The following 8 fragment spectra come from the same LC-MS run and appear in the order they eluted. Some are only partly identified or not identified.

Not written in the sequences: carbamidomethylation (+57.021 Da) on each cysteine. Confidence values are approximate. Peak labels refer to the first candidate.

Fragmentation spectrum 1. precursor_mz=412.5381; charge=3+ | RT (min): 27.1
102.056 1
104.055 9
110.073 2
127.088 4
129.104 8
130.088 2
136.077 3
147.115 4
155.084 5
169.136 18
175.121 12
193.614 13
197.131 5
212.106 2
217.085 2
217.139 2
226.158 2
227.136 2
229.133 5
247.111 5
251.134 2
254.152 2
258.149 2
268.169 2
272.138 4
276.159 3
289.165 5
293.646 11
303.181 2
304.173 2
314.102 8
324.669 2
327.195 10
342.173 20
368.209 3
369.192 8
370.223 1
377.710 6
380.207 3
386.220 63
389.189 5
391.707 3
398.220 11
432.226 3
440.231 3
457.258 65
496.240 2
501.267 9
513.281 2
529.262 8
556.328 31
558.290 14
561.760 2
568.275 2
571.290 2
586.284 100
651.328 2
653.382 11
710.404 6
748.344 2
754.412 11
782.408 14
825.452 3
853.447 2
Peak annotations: 102.056: imm. E; 104.055: imm. M; 129.104: y1-H2O; 130.088: y1-NH3; 147.115: y1; 217.139: a2; 258.149: y2-H2O; 276.159: y2; 496.240: y8++; 561.760: y9++; 748.344: y6
Call: LMN[+0.9840]KEEVDEK (moderate)

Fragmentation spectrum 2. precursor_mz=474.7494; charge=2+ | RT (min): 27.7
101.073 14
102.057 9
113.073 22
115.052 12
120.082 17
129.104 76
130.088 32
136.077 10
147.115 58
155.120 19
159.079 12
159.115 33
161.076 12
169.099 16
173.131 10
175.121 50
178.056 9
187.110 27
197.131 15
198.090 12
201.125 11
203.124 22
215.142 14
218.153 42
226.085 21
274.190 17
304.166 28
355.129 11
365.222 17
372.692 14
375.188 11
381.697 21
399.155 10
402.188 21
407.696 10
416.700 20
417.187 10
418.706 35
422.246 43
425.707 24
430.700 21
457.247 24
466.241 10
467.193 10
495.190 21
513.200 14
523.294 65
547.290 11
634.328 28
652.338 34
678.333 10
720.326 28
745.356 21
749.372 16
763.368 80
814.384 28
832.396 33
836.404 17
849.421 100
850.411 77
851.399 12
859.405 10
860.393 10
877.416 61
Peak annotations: 101.073: imm. Q; 120.082: imm. F; 129.104: y1-H2O; 130.088: y1-NH3; 147.115: y1; 159.115: a2; 169.099: b2-H2O; 187.110: b2; 201.125: y2-NH3; 218.153: y2; 365.222: y3; 372.692: y7-H2O++; 381.697: y7++; 416.700: y8-NH3++; 422.246: y4; 466.241: parent-NH3++; 523.294: y5; 634.328: y6; 745.356: y7-NH3; 832.396: y8-NH3; 849.421: y8
Call: VSQE[-18.0106]TGFAK (weak); else VS[-18.0106]QETGFAK (weak)
Positional isomers that this scan does not fully resolve.

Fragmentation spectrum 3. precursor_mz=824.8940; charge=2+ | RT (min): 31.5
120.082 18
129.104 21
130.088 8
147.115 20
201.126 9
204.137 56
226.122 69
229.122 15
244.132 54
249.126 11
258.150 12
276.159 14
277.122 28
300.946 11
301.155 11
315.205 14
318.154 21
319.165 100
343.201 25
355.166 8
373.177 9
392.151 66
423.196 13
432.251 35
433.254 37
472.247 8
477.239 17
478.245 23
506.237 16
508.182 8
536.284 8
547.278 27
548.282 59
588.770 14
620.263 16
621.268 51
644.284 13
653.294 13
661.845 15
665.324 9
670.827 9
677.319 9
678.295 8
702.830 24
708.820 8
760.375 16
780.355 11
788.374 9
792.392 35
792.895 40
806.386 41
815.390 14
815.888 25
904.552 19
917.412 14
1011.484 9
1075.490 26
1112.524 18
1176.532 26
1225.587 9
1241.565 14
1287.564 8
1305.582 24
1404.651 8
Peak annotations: 129.104: y1-H2O; 130.088: y1-NH3; 147.115: y1; 226.122: b3-H2O; 244.132: b3; 258.150: y2-H2O; 276.159: y2; 315.205: a4; 343.201: b4; 423.196: y3; 472.247: b5; 536.284: y4; 588.770: y10++; 644.284: y11-H2O++; 653.294: y11++; 665.324: y5; 670.827: y12-CH4SO++; 702.830: y12++; 780.355: y6; 792.392: parent-CH4SO++; 792.895: parent-CH4SO++ M+1; 815.390: parent-H2O++; 815.888: parent-NH3++; 917.412: y7; 1011.484: y9-CH4SO; 1075.490: y9; 1176.532: y10; 1225.587: b12; 1287.564: y11-H2O; 1305.582: y11; 1404.651: y12
Call: GSVVETGTHDELM[+15.9949]EK via the M+1 peak (very strong)

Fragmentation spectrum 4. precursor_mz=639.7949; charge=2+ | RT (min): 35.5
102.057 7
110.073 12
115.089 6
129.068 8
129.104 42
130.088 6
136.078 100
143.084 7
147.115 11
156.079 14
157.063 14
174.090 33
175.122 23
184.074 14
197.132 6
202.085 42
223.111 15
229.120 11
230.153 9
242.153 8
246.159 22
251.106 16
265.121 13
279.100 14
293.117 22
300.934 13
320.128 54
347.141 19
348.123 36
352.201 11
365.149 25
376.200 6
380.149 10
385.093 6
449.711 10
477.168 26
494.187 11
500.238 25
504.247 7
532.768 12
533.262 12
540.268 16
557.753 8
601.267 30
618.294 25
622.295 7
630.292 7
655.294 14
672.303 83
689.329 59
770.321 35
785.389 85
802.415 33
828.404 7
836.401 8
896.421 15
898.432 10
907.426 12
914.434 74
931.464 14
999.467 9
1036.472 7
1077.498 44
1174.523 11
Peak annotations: none
Call: none found

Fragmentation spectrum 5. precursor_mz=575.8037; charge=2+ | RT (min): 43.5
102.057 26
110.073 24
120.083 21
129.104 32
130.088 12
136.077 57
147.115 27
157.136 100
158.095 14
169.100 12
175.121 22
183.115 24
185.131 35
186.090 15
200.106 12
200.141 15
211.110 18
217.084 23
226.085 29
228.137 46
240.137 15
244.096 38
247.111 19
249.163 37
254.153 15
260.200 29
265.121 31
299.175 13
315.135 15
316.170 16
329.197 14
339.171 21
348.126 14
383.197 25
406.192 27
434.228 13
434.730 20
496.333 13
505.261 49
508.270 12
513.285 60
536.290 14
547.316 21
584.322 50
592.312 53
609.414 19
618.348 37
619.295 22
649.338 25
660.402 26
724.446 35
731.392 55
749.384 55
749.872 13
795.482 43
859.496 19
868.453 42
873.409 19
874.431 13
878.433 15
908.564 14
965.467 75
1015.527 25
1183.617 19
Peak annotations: 102.057: imm. E; 157.136: a2; 158.095: y1-NH3; 175.121: y1; 185.131: b2; 254.153: b3-H2O; 348.126: int(SEM); 383.197: b4-H2O; 406.192: y3; 505.261: y4; 618.348: y5; 749.384: y6; 878.433: y7; 965.467: y8
Call: AISEMIVACR via the M+1 peak (very strong)

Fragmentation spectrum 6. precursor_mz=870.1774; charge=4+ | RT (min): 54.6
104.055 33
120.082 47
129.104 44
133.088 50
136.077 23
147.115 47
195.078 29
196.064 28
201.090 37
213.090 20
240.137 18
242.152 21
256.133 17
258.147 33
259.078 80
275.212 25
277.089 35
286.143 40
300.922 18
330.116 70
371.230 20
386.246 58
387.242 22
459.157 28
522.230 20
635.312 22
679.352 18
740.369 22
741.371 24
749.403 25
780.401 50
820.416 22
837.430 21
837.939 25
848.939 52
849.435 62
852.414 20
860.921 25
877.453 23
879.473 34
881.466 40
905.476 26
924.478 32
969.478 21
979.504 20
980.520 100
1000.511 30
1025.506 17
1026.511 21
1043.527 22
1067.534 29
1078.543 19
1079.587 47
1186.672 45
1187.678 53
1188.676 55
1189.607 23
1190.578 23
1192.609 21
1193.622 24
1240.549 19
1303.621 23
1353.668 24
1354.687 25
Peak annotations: 104.055: imm. M; 120.082: imm. F; 129.104: y1-H2O; 147.115: y1; 213.090: b2-CH4SO; 240.137: int(IGS-H2O); 258.147: int(IGS); 259.078: b2-H2O; 275.212: y2; 277.089: b2; 330.116: b3-H2O; 459.157: b4-H2O; 679.352: y6; 780.401: y7; 820.416: y16++; 848.939: y17++; 849.435: y17++ M+1; 879.473: y8; 905.476: y18++; 980.520: y9; 1000.511: y28+++; 1043.527: y20++; 1079.587: y10
Call: EM[+15.9949]AETQEALNEKEFIGSASSDLVTVTMTGDKK via the M+2 peak (weak); else EM[+15.9949]AETQEALN[+0.9840]EKEFIGSASSDLVTVTMTGDKK via the M+1 peak (very weak); else EM[+15.9949]AETQ[+0.9840]EALNEKEFIGSASSDLVTVTMTGDKK via the M+1 peak (very weak)
The extra dalton could be deamidation or an isotope peak.

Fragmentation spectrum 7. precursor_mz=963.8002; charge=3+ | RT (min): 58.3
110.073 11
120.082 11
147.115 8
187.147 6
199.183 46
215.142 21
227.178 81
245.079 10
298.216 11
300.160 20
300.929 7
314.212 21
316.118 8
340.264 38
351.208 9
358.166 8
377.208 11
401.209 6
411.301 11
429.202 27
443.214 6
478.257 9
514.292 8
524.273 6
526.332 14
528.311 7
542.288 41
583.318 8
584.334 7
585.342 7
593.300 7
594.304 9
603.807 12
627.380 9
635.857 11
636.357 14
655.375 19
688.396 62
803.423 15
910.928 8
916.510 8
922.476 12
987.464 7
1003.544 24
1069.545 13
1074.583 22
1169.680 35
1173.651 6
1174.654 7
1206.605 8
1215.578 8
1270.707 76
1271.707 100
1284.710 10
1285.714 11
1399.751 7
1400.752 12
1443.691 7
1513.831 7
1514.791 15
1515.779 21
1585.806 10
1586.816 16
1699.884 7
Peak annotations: 110.073: imm. H; 120.082: imm. F; 147.115: y1; 351.208: y3; 603.807: y11++; 910.928: b16++; 922.476: y9; 1069.545: y10; 1206.605: y11
Call: GFGFIEREN[+0.9840]GDDVFVHFSAIQGDGFK (weak)

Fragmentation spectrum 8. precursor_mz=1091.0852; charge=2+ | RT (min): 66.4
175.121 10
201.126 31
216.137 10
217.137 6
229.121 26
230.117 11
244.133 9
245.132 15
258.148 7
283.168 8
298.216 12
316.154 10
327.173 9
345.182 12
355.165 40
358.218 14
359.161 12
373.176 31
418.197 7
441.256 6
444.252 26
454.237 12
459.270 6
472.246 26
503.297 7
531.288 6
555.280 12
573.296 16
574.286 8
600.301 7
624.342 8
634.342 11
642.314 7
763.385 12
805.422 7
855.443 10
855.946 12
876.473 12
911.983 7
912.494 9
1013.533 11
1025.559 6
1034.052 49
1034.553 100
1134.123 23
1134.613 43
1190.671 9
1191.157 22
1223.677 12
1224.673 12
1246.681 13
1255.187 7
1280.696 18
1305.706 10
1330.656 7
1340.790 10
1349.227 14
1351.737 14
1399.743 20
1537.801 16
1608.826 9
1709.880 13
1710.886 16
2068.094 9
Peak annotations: 216.137: y2-H2O; 298.216: b3; 454.237: y4; 624.342: y6; 1709.880: b16-NH3; 1710.886: b16-NH3 M+1
Call: AILIYYIYDSVANGGLGYSK via the M+1 peak (weak)

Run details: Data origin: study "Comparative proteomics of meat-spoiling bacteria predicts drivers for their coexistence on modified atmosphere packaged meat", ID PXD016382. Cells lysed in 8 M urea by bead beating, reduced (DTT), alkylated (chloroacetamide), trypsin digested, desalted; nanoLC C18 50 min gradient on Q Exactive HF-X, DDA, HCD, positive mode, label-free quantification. Conditions of this sample: material: bacterial cells; medium: meat simulation medium; time: exponential growth phase. The enzyme used for digestion was trypsin. Instrument = Q Exactive HF-X; fragmentation = HCD.